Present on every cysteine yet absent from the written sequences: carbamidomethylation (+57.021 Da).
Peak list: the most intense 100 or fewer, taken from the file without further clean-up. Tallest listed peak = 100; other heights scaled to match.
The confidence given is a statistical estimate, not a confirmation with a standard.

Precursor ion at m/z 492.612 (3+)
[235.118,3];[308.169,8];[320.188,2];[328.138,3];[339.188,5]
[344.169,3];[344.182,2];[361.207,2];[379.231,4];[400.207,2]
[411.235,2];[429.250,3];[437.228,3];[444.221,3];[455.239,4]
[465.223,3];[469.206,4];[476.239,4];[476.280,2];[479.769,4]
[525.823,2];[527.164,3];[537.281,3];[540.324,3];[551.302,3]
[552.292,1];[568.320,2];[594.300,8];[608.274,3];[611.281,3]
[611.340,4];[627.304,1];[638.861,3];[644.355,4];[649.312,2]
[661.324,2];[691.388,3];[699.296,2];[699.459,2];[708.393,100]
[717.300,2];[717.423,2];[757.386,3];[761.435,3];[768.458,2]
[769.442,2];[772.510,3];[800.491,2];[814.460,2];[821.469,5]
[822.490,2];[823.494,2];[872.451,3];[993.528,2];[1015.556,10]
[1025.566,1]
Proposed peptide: SLFLGHIPHIWR, 90%
Molecular formula: C72H106N20O14
Theoretical neutral mass: 1474.8197 Da
Explained intensity: 54%
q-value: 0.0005
Source protein: Dynein, axonemal, heavy chain 10 (Dnah10, D3YYQ8)
Residues: 4396-4407
Protein's organism: Mus musculus
Residues the ladder does not order: S1-L4, H9-R12
What each peak is:
y4: 611.340
y5: 708.393
y6: 821.469
y6(2+): 411.235
y7(2+): 479.769
y8: 1015.556
y2-NH3: 344.169
internal PH: 235.118
internal LGH: 308.169
internal HIW: 437.228
internal FLGH: 455.239

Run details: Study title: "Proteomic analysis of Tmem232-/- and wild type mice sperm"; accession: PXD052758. The sample was taken from Mus musculus. Recorded for this sample: material: sperm from caudal epididymis; time: 8 weeks old; multiplexed genotypes: Tmem232 knockout and wild type. Digestion: trypsin. Spectrometer: timsTOF Pro. The peak lists were processed by MaxQuant, which moves fragments of known charge to their 1+ m/z.